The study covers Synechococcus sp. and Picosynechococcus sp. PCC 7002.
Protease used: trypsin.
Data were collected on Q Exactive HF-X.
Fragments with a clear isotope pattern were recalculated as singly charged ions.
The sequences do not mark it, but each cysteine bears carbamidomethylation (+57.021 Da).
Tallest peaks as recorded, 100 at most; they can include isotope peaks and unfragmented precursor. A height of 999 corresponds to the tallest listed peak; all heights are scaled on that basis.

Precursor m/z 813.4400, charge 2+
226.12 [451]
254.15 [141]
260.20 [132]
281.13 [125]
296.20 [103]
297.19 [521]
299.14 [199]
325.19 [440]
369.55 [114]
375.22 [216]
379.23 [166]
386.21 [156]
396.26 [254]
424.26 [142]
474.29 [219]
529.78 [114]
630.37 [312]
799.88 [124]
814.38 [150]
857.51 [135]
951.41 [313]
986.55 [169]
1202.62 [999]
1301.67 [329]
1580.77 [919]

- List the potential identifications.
  AGPVVTDEGNLVVDLK
Confidence: almost certain, 99%
Competing matches: none

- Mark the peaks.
  260.20 y2, 375.22 y3, 474.29 y4, 857.51 y8, 986.55 y9, 1202.62 y11, 226.12 b3, 325.19 b4, 424.26 b5, 297.19 a4, 396.26 a5, 254.15 GPV internal, 296.20 PVV internal

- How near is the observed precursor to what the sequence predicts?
  m/z (calc) = 813.4409; error = -1.1 ppm.

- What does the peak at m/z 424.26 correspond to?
  For m/z 424.26, the assignment is b5: the first 5 residues (AGPVV), charge 1+.

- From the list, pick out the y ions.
  y2, y3, y4, y8, y9 and y11.